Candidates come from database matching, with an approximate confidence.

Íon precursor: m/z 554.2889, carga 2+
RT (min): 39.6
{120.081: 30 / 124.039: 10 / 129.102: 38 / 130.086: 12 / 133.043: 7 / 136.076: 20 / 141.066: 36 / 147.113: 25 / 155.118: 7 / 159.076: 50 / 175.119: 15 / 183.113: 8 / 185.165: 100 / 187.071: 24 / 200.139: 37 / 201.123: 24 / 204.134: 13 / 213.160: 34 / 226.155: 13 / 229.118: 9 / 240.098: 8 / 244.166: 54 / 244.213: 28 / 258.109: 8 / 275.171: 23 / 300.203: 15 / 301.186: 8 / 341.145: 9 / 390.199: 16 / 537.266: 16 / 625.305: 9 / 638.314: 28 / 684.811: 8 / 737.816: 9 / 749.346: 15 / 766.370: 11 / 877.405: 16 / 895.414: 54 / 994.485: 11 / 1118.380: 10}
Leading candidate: LVEQTFDAGK
Confidence in the match: 0.99
Molecular formula: C49H78N12O17 | Calculated mass: 1106.5608 Da | Intensity explained: 65% | Bonds covered: 9 of 9 | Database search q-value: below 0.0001
Peak identities:
{120.081: 30 (imm(F)) / 124.039: 10 (?) / 129.102: 38 (y1-H2O) / 130.086: 12 (y1-NH3) / 133.043: 7 (?) / 136.076: 20 (?) / 141.066: 36 (?) / 147.113: 25 (y1) / 155.118: 7 (?) / 159.076: 50 (int DA-CO) / 175.119: 15 (?) / 183.113: 8 (?) / 185.165: 100 (a2) / 187.071: 24 (int DA) / 200.139: 37 (?) / 201.123: 24 (int VE-CO) / 204.134: 13 (y2) / 213.160: 34 (b2) / 226.155: 13 (?) / 229.118: 9 (int VE) / 240.098: 8 (int EQ-H2O) / 244.166: 54 (?) / 244.213: 28 (?) / 258.109: 8 (int EQ) / 275.171: 23 (y3) / 300.203: 15 (?) / 301.186: 8 (?) / 341.145: 9 (?) / 390.199: 16 (y4) / 537.266: 16 (y5) / 625.305: 9 (?) / 638.314: 28 (y6) / 684.811: 8 (?) / 737.816: 9 (?) / 749.346: 15 (y7-NH3) / 766.370: 11 (y7) / 877.405: 16 (y8-H2O) / 895.414: 54 (y8) / 994.485: 11 (y9) / 1118.380: 10 (?)}

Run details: Source species: Entamoeba histolytica HM-1:IMSS. Sample details: strain: HM-1:IMSS; material: trophozoites; genotype: HA-EhRacM overexpression; treatment: DSP crosslinking; medium: BIS medium; extract: anti-HA co-immunoprecipitation eluate. enzyme=trypsin. Instrument: Orbitrap Fusion Lumos.